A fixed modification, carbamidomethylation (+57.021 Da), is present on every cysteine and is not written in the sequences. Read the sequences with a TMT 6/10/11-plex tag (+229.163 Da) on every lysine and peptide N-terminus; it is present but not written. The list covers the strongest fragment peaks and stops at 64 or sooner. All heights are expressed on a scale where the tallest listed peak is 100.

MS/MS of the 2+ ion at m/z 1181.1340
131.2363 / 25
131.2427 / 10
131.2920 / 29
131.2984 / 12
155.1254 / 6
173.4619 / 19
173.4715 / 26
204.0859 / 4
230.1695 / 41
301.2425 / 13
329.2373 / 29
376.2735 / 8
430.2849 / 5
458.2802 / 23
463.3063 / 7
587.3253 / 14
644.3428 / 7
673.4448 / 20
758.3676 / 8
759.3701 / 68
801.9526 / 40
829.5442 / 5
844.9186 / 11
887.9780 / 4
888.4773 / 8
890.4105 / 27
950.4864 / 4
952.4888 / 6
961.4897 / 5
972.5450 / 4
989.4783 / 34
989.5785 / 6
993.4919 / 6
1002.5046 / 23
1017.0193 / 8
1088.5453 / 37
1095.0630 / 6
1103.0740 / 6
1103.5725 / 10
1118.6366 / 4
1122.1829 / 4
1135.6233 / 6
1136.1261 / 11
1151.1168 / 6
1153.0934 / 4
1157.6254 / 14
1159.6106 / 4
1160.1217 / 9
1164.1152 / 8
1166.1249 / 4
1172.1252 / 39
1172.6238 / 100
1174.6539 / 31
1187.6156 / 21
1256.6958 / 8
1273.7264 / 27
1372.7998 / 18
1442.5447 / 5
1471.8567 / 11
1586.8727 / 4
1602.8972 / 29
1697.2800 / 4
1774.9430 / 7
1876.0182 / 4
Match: VEEGDMVVVGQCRPLSK
Conf.: very strong
Mods: only the fixed ones; Share of listed intensity explained: 74%; Bond coverage: 14 of 16; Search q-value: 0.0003; Protein: 40S ribosomal protein S11-like protein (CTHT_0060290, G0SF00); Measured neutral mass: 2360.253 Da
Peaks accounted for: 376.2735 y1+, 463.3063 y2+, 673.4448 y4+, 829.5442 y5+, 989.5785 y6+, 1174.6539 y8+, 1273.7264 y9+, 1372.7998 y10+, 1471.8567 y11+, 1602.8972 y12+, 801.9526 y12++, 1774.9430 y14+, 887.9780 y14++, 952.4888 y15++, 1017.0193 y16++, 329.2373 b1+, 458.2802 b2+, 587.3253 b3+, 644.3428 b4+, 759.3701 b5+, 890.4105 b6+, 989.4783 b7+, 1088.5453 b8+, 1187.6156 b9+, 844.9186 b13++, 993.4919 b16++, 972.5450 y6-NH3+, 1157.6254 y8-NH3+, 1256.6958 y9-NH3+, 301.2425 a1+, 430.2849 a2+, 961.4897 a7+, 1172.1252 p-H2O++, 1172.6238 p-NH3++, 230.1695 tag ion, 888.4773 y14++ isotope

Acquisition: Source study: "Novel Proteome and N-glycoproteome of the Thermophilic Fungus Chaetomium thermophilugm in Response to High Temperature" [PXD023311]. Taxonomy: Thermochaetoides thermophila. Sample details: strain: CGMCC 3.17990; material: mycelium; medium: CCM medium; time: 3 days growth; temperature: 30, 50 and 55 °C mixed in one TMT set; fraction: 18. Enzymatic digestion was performed using trypsin. These are HCD spectra acquired on Q Exactive Plus.